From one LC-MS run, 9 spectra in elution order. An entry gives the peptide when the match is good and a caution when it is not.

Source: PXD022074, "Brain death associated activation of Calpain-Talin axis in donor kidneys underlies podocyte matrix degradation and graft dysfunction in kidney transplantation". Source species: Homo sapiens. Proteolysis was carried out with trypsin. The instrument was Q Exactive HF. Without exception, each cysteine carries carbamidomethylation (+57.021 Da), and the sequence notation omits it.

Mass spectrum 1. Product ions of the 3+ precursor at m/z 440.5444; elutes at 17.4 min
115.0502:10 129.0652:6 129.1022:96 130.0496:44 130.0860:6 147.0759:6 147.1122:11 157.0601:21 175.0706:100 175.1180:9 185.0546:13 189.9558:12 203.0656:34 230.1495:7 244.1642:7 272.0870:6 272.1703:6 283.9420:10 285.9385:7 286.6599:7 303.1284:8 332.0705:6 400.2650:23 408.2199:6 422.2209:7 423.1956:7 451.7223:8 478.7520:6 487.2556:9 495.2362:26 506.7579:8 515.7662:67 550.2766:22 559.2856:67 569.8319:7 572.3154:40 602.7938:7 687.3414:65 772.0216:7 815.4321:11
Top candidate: DSSGGTKDGDRPK (confidence 0.99)
Assigned peaks: int GG 115.0502; y1-H2O 129.1022; y1-NH3 130.0860; y1 147.1122; a2 175.0706; b2-H2O 185.0546; b2 203.0656; int TK 230.1495; y2 244.1642; b3-H2O 272.0870; y5 2+ 286.6599; int SGGT 303.1284; y3 400.2650; y7 2+ 408.2199; y9 2+ 487.2556; y10-H2O 2+ 506.7579; y10 2+ 515.7662; y11-H2O 2+ 550.2766; y11 2+ 559.2856; y5 572.3154; y12 2+ 602.7938; y6 687.3414; y7 815.4321

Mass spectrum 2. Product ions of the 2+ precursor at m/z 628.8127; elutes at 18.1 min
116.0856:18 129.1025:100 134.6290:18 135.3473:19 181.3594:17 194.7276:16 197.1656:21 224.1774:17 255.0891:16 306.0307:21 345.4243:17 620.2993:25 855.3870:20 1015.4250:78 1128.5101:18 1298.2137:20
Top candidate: KICAQHEQSR (confidence 0.60)
Assigned peaks: b2-H2O 224.1774; precursor-NH3 2+ 620.2993; y8 1015.4250; y9 1128.5101

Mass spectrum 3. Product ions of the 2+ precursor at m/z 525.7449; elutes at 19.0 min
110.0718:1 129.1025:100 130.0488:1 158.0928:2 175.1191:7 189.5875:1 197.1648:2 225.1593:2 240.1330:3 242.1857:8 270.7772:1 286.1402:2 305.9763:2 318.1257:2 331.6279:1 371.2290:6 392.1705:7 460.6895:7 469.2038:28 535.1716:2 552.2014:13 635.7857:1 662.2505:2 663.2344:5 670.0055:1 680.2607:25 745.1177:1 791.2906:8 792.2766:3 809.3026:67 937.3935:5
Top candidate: LKEQCGCR (confidence 0.99)
Assigned peaks: y1-NH3 158.0928; y1 175.1191; b2-NH3 225.1593; b2 242.1857; y2-NH3 318.1257; b3 371.2290; y3 392.1705; y7-NH3 2+ 460.6895; y7 2+ 469.2038; y4-NH3 535.1716; y4 552.2014; y5-NH3 663.2344; y5 680.2607; y6-H2O 791.2906; y6-NH3 792.2766; y6 809.3026; y7 937.3935

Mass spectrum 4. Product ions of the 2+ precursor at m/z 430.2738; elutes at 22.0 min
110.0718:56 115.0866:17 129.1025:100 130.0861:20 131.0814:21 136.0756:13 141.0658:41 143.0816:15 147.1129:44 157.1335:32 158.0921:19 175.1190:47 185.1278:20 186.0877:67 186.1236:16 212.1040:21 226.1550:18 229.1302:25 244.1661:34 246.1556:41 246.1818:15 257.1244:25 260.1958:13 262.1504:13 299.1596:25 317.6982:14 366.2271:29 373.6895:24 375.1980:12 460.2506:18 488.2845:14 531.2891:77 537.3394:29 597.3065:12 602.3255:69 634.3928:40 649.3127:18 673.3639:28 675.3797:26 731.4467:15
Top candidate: KPPPPVPK (confidence 0.99)
Assigned peaks: y1-H2O 129.1025; y1-NH3 130.0861; y1 147.1129; b2 226.1550; y2 244.1661; y6 2+ 317.6982; y7 2+ 366.2271; int PPPPV 488.2845; y5 537.3394; y6 634.3928; y7 731.4467

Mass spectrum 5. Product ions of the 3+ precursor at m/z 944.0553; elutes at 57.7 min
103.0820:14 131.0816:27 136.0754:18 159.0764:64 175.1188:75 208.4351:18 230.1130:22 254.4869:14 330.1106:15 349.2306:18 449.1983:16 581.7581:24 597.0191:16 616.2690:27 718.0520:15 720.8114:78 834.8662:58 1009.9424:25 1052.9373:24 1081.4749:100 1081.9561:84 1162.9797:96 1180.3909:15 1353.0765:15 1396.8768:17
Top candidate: SAAEM(ox)YGSSFDLDYDFQRDYYDR (confidence 0.90)
Assigned peaks: a2 131.0816; imm. Y 136.0754; b2 159.0764; y1 175.1188; b3 230.1130; y8 2+ 581.7581; y4 616.2690; y10 2+ 720.8114; y12 2+ 834.8662; y16 2+ 1052.9373; y17 2+ 1081.4749; y18 2+ 1162.9797

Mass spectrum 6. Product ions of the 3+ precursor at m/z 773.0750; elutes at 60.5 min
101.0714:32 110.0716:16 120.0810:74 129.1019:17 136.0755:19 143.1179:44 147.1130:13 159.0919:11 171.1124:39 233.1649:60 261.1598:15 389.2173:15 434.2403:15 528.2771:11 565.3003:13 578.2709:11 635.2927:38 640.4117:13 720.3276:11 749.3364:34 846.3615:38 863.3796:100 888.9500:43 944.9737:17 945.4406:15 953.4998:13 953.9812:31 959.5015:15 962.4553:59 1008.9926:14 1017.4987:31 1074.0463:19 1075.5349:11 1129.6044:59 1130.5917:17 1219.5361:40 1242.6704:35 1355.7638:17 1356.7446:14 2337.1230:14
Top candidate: AVLQEFGRIDILVNNGGMSQR (confidence 0.99)
Assigned peaks: imm. Q 101.0714; imm. F 120.0810; a2 143.1179; b2 171.1124; b10 2+ 565.3003; y5 578.2709; y6 635.2927; y7 749.3364; y8-NH3 846.3615; y8 863.3796; y16 2+ 888.9500; y17-NH3 2+ 944.9737; y17 2+ 953.4998; y9 962.4553; y18-NH3 2+ 1008.9926; y18 2+ 1017.4987; y19 2+ 1074.0463; y10 1075.5349; b10 1129.6044; b11 1242.6704; b12 1355.7638

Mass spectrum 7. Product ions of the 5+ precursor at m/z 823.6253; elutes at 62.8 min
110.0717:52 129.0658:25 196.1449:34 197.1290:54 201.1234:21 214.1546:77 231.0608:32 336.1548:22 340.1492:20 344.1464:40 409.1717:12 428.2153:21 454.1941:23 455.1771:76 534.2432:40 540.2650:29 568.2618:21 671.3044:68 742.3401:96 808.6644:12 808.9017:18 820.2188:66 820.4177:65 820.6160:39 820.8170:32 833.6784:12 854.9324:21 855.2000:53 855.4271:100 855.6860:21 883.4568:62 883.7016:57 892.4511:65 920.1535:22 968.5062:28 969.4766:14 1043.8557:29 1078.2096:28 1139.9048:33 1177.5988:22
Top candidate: QIDDILSVASVRPAVLQVECHPYLAQNELIAHCQAR (confidence 0.60)
Assigned peaks: imm. H 110.0717; int LS 201.1234; a2 214.1546; int DD 231.0608; y5 2+ 336.1548; b3-NH3 340.1492; int IDD 344.1464; y7 2+ 428.2153; b4-H2O 454.1941; b4-NH3 455.1771; y4 534.2432; b5-NH3 568.2618; y5 671.3044; y6 742.3401; precursor-NH3 5+ 820.2188; precursor-NH3 5+ isotope 820.4177; precursor-NH3 5+ 2nd isotope 820.6160; precursor-NH3 5+ 3rd isotope 820.8170; y7 855.4271; y15 2+ 892.4511; y8 968.5062

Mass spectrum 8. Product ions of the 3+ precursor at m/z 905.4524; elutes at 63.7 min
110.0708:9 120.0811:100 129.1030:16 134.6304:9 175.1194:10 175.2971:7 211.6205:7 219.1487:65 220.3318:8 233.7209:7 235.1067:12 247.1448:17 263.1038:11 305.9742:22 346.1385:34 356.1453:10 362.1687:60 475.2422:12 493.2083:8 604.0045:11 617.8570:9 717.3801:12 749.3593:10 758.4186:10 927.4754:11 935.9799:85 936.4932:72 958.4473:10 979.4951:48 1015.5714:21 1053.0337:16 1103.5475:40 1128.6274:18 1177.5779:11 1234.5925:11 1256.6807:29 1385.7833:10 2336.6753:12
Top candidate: VFDFTFSPEEMKQLNALNKNWR (confidence 0.99)
Assigned peaks: imm. F 120.0811; y1 175.1194; a2 219.1487; int FS 235.1067; b2 247.1448; int FD 263.1038; int PEE 356.1453; b3 362.1687; y3 475.2422; y5 717.3801; y12 2+ 758.4186; y15-NH3 2+ 927.4754; y15 2+ 935.9799; y16 2+ 979.4951; y17 2+ 1053.0337; y18 2+ 1103.5475; y9 1128.6274; b20 2+ 1177.5779; y20 2+ 1234.5925; y10 1256.6807

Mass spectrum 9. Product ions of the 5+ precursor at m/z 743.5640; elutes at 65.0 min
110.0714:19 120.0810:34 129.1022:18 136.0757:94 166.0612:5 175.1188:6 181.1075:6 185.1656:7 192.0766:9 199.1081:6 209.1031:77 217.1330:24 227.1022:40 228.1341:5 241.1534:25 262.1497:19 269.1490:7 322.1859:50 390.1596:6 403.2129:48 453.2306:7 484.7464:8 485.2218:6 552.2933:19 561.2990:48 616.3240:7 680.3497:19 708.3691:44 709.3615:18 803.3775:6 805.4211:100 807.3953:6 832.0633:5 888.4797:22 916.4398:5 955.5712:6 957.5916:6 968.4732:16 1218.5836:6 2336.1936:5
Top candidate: AHLMVQPLGFHAPDCGKEGFVDLPEYPFGLESR (confidence 0.90)
Assigned peaks: imm. H 110.0714; imm. F 120.0810; imm. Y 136.0757; y1 175.1188; a2 181.1075; int PE-CO 199.1081; b2 209.1031; int PE 227.1022; int VQ 228.1341; y2 262.1497; b3 322.1859; y7 2+ 403.2129; b4 453.2306; y8 2+ 484.7464; b5 552.2933; y5 561.2990; b11 2+ 616.3240; b6 680.3497; y6 708.3691; y7 805.4211; y8 968.4732